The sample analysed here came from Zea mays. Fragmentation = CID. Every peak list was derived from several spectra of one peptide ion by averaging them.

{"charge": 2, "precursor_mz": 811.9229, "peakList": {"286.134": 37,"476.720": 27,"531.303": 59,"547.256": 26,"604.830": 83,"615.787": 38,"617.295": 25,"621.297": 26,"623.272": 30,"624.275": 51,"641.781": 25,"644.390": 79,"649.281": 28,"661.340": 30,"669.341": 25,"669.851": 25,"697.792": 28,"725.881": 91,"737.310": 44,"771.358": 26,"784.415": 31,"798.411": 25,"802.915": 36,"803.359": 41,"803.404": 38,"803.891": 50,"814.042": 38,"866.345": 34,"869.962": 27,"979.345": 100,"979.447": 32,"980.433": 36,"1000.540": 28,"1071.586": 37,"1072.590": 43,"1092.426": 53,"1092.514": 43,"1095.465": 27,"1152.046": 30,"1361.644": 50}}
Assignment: GDLEHANEILSSIPK (prob. 0.99)
Modifications: none
Share of listed intensity explained: 51%
Residues whose order the peaks leave open: G1-D2, S11-K15
Peaks accounted for: 286.134 [b3]; 531.303 [y5]; 604.830 [y11^2]; 623.272 [b6]; 644.390 [y6]; 669.341 [y12^2]; 669.851 [y12^2 iso1]; 725.881 [y13^2]; 737.310 [b7]; 802.915 [prec-H2O^2]; 803.404 [prec-NH3^2]; 866.345 [b8]; 979.447 [b9]; 1000.540 [y9]; 1071.586 [y10]; 1072.590 [y10 iso1]; 1092.514 [b10]; 1361.644 [b13-H2O]